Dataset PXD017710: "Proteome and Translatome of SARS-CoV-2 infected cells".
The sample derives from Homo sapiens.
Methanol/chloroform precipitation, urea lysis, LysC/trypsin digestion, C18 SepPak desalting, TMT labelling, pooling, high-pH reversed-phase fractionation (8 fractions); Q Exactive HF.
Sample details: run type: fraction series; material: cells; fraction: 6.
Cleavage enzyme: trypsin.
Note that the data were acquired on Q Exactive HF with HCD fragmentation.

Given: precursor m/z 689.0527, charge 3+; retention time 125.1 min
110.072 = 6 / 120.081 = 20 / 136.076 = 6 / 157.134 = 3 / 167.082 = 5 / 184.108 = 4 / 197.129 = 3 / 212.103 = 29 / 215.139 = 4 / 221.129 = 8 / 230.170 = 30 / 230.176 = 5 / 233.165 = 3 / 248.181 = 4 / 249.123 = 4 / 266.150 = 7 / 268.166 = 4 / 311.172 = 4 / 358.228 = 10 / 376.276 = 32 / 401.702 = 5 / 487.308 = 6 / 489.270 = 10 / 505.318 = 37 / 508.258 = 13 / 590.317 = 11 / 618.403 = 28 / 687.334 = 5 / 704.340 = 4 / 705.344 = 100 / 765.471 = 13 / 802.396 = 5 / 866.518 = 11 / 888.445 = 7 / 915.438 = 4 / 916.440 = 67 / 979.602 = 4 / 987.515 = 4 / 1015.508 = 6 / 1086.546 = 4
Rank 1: [TMT6plex]-QMTDPNVALTFLEK[TMT6plex]
Conf.: 0.99
Other contenders: nothing close
PTMs: a TMT 6/10/11-plex tag on the N-terminus and a TMT 6/10/11-plex tag on K14 | Molecular formula: C87[13C]8H155N19[15N]2O27S | Matched intensity: 87% | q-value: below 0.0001 | Stretches of unproven order: none
Interpreted peaks: 120.081 Imm-F, 184.108 int(PN-CO), 197.129 int(LT-H2O), 212.103 int(PN), 215.139 int(LT), 221.129 int(TF-CO), 230.170 cleaved tag, 249.123 int(TF), 311.172 int(PNV), 358.228 b1, 376.276 y1, 487.308 y2-H2O, 489.270 b2, 505.318 y2, 590.317 b3, 618.403 y3, 687.334 b4-H2O, 705.344 b4, 765.471 y4, 802.396 b5, 866.518 y5, 888.445 a6, 916.440 b6, 979.602 y6, 987.515 a7, 1015.508 b7, 1086.546 b8